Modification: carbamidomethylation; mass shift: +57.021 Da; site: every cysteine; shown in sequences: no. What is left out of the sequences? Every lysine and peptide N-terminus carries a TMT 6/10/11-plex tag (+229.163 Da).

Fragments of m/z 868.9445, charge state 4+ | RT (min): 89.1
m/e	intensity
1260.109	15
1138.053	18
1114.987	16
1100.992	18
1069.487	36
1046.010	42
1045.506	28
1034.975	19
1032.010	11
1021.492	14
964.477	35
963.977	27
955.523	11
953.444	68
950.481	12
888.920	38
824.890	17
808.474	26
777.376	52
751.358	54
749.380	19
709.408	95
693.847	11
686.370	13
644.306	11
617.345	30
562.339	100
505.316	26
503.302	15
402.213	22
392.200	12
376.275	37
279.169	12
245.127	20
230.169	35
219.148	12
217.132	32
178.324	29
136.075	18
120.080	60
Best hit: SSVNCPFSSQDMKYPSPFFVFGEK
Chance of being right: 0.90
Not ruled out: none found
Chemical formula: C151[13C]12H241N32[15N]3O44S2; Cleavages seen: 11 of 23; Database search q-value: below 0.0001; Measured neutral mass: 3471.749 Da; Order not shown by the fragments: S1-V3, P6-F7, S8-K13, P15-F19
Ions assigned: y1 (376.275); y2 (505.316); y3 (562.339); y4 (709.408); y5 (808.474); b3 (503.302); b4 (617.345); b5 (777.376); b7 (1021.492); b13 2+ (963.977); b14 2+ (1045.506); a5 (749.380); int. PF-CO (217.132); int. PF (245.127); imm(F) (120.080); imm(Y) (136.075); whole tag (230.169); b13 2+ iso1 (964.477); b14 2+ iso1 (1046.010)

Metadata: The sample comes from Homo sapiens. Experimental condition: material: cultured cells. For digestion, trypsin was used. Note that the data were acquired on Orbitrap Fusion Lumos with HCD fragmentation.